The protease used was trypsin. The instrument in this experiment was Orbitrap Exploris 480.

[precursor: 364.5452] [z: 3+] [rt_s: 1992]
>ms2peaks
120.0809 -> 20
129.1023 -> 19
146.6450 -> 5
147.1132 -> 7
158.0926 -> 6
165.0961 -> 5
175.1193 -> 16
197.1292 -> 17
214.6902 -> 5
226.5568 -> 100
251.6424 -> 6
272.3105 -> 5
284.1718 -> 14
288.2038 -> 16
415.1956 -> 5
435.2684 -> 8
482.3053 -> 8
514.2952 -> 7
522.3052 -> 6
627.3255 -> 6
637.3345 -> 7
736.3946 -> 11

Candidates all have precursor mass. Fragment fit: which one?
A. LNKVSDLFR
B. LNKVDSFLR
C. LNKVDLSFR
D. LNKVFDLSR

Select B (LNKVDSFLR).

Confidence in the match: firm
Ions assigned: 175.1193: y(1) +R, 288.2038: y(2) +L, 435.2684: y(3) +F, 522.3052: y(4) +S, 637.3345: y(5) +D, 736.3946: y(6) +V, 158.0926: y(1)-NH3, 120.0809: imm F